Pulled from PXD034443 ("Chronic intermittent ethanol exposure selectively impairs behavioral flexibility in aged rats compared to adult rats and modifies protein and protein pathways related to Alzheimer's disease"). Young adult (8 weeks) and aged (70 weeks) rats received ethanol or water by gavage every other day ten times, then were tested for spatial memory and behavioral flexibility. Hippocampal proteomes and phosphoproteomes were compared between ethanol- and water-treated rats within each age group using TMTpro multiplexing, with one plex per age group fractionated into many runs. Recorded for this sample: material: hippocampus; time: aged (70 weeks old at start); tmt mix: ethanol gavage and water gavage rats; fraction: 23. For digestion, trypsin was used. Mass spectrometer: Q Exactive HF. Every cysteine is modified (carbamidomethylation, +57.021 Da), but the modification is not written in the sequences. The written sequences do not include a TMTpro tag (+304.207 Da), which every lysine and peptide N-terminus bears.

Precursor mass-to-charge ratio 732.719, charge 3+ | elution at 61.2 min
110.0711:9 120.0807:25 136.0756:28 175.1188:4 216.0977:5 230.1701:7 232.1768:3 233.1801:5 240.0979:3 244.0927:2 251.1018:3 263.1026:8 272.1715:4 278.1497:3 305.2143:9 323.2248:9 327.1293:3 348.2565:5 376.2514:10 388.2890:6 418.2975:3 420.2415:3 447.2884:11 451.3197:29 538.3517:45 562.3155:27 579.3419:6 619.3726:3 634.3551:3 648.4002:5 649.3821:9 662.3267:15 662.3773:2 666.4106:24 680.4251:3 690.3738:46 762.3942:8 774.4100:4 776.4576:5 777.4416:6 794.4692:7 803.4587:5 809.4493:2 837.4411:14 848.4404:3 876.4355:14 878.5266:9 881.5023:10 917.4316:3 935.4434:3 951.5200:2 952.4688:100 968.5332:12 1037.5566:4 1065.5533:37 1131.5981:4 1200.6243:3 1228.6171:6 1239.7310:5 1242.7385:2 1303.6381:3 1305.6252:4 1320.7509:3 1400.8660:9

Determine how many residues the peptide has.
14 amino acid residues.

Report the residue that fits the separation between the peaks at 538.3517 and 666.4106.
Observed difference: 128.0589. Matching residue: glutamine (Q). Residue mass: 128.0586.

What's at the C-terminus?
K = lysine.

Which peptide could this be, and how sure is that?
  AADQFDLYSSQQSK | almost certain, 99%

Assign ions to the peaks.
952.4688 is b6 | 690.3738 is b4 | 538.3517 is y2 | 1065.5533 is b7 | 451.3197 is y1 | 136.0756 is Imm-Y | 562.3155 is b3 | 120.0807 is Imm-F | 666.4106 is y3 | 837.4411 is b5 | 968.5332 is y6 | 447.2884 is b2 | 376.2514 is b1 | 881.5023 is y5 | 305.2143 is intact tag | 649.3821 is y3-17 | 263.1026 is int FD | 794.4692 is y4 | 1228.6171 is b8 | 777.4416 is y4-17 | 348.2565 is a1 | 648.4002 is y3-18 | 776.4576 is y4-18 | 216.0977 is int SQ | 1037.5566 is a7 | 1131.5981 is y7 | 251.1018 is int YS | 935.4434 is b6-17 | 1200.6243 is a8 | 662.3773 is a4 | 244.0927 is int DQ | 809.4493 is a5

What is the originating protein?
Similar to human chromosome 5 open reading frame 24 (C17h5orf24, M0R469), residues 29 to 42.